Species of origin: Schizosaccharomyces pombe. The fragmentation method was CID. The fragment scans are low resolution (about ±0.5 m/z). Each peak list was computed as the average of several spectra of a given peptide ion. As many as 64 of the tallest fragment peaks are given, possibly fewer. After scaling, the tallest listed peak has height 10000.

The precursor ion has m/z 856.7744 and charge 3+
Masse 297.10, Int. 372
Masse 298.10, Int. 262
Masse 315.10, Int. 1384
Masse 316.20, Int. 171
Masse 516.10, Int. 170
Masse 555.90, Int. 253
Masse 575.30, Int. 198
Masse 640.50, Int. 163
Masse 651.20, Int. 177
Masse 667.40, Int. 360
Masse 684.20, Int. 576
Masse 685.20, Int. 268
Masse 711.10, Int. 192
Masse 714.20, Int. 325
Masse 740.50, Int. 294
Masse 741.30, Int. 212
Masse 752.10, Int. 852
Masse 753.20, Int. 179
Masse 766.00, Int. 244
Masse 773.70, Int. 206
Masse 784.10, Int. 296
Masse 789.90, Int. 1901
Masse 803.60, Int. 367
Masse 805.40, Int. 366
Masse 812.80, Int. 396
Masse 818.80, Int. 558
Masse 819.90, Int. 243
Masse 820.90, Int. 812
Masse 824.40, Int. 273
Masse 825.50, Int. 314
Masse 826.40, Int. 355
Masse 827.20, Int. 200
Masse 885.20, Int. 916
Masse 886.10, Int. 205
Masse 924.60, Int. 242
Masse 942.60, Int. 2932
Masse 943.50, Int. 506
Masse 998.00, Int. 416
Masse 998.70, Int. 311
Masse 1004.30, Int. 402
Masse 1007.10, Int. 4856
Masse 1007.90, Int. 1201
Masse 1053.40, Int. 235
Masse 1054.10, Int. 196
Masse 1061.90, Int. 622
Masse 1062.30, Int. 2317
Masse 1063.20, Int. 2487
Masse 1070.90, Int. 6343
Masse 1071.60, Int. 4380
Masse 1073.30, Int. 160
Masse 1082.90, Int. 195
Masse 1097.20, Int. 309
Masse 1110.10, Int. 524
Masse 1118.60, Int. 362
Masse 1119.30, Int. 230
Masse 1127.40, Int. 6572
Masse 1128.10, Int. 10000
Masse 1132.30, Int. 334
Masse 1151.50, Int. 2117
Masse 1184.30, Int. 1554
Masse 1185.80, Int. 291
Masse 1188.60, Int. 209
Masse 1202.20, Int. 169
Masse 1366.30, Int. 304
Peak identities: b3-H2O 297.10; b3 315.10; b6-H2O 667.40; y13 2+ 684.20; y14 2+ 740.50; y20 3+ 752.10; y21 3+ 789.90; y7 825.50; y16 2+ 885.20; y8 924.60; y17 2+ 942.60; y18 2+ 1007.10; y19-H2O 2+ 1062.30; y19 2+ 1070.90; y20 2+ 1127.40; y21 2+ 1184.30
Peptide candidates:
* NSIIQEDC[Carbamidomethyl]EISANAVVLHSILSR: 0.99
Mods: carbamidomethylation on C8
Formula: C108H182N32O38S
Share of listed intensity explained: 49%
Source protein: Probable mannose-1-phosphate guanyltransferase (SPBC13G1.02, O60064)
Position in protein: 322-344
Residues the ladder does not order: N1-S2, C8-E9, S11-V15, L17-R23